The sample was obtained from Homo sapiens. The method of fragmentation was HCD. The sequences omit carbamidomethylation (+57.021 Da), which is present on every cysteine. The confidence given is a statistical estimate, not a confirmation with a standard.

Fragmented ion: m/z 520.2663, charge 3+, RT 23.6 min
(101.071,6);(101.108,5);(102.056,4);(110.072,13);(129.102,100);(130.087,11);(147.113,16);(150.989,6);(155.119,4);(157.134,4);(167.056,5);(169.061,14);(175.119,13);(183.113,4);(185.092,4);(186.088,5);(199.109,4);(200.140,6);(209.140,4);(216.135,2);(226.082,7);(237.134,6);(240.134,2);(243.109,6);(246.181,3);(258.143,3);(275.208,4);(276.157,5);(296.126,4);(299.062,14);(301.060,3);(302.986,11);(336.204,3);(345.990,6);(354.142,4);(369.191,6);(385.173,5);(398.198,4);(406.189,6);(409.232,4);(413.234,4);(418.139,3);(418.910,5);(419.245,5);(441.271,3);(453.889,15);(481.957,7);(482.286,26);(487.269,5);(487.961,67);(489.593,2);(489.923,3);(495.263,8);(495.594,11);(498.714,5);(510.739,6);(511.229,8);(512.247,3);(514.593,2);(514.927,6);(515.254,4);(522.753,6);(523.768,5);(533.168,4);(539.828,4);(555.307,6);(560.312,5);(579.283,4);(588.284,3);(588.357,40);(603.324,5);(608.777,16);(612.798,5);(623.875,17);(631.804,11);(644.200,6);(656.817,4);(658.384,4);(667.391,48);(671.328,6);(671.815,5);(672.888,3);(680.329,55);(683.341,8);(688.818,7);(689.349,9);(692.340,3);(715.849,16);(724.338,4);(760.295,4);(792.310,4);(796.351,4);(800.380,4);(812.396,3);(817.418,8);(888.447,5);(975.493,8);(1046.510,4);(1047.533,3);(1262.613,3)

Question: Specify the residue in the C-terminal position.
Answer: That is lysine (K).

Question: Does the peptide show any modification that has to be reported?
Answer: Negative.

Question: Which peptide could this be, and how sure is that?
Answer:
* KAPSEASAQEQREK, probability 0.99

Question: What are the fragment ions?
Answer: y1-H2O = 129.10, y12^2+ = 680.33, y1 = 147.11, y13^2+ = 715.85, y12^3+ = 453.89, y11^2+ = 631.80, y1-NH3 = 130.09, y5 = 689.35, b5-H2O = 495.26, y8 = 975.49, y6 = 817.42, Q immonium = 101.07, b7 = 671.33, b2 = 200.14, y4 = 560.31, int APSE = 385.17, y12-NH3^2+ = 671.82, y7 = 888.45, y9^2+ = 523.77, y2 = 276.16, a1 = 101.11, b2-NH3 = 183.11, y9 = 1046.51, y9-NH3^2+ = 515.25, E immonium = 102.06, y6-NH3 = 800.38, y10-H2O^2+ = 579.28, y10^2+ = 588.28, y2-H2O = 258.14, y11 = 1262.61, precursor-NH3^3+ = 514.59